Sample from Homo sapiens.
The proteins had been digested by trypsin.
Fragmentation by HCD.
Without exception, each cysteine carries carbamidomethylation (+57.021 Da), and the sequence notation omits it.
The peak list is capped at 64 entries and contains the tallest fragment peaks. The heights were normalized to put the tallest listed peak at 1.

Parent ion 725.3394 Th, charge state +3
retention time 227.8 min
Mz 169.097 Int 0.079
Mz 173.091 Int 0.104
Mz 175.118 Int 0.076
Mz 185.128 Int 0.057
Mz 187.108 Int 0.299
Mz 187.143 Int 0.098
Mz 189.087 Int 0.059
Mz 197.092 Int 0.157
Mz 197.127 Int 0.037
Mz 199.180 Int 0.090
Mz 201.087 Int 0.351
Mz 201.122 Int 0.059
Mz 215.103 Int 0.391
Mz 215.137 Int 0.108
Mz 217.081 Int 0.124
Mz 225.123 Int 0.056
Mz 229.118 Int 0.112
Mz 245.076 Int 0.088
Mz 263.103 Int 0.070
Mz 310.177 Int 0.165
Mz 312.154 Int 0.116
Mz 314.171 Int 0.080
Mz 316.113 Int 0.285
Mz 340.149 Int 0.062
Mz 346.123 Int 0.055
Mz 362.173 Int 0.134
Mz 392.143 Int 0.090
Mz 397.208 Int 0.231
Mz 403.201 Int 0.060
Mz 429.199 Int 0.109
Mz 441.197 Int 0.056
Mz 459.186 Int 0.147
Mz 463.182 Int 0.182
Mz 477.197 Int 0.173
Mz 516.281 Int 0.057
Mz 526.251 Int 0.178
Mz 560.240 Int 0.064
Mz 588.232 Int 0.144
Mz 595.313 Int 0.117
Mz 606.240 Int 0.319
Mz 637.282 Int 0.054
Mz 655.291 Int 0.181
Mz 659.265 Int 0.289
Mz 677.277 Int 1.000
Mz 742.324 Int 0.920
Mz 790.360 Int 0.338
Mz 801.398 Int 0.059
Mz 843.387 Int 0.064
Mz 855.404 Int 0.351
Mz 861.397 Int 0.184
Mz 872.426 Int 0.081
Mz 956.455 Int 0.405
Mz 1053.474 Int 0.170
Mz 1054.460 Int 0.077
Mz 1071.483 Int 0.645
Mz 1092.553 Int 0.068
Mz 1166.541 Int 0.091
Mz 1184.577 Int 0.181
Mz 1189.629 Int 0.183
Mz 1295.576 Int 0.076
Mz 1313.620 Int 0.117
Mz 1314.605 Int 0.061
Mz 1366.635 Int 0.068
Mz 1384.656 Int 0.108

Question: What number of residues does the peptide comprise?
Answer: It contains 19 residues.

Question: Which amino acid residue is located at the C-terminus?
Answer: Lysine (K)

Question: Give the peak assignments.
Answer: {"310.177": "y2", "397.208": "y3", "526.251": "y4", "655.291": "y5", "742.324": "y6", "855.404": "y7", "956.455": "y8", "1071.483": "y9", "1184.577": "y10", "1313.620": "y11", "1384.656": "y12", "215.103": "b2", "362.173": "b3", "477.197": "b4", "606.240": "b5", "677.277": "b6", "790.360": "b7", "861.397": "b8", "637.282": "y5-H2O", "1053.474": "y9-H2O", "1054.460": "y9-NH3", "1366.635": "y12-H2O", "197.092": "b2-H2O", "459.186": "b4-H2O", "588.232": "b5-H2O", "659.265": "b6-H2O", "843.387": "b8-H2O", "187.108": "a2", "173.091": "internal EA-CO", "185.128": "internal AI", "187.143": "internal TL-CO", "189.087": "internal DT-CO", "197.127": "internal TL-H2O", "201.087": "internal EA", "201.122": "internal LS", "215.137": "internal TL", "217.081": "internal DT", "229.118": "internal LD", "245.076": "internal DE", "263.103": "internal FD", "314.171": "internal EAI", "316.113": "internal DEA", "346.123": "internal SEE", "392.143": "internal FDE", "429.199": "internal DEAI", "463.182": "internal AFDE"}

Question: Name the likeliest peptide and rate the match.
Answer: [+42.0106]-TAFDEAIAELDTLSEESYK
Est. probability: 99%
Also possible: none in contention

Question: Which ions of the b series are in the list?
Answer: b2, b3, b4, b5, b6, b7 and b8.

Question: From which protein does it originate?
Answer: 14-3-3 protein zeta/delta (YWHAZ, P63104), residues 194 to 212.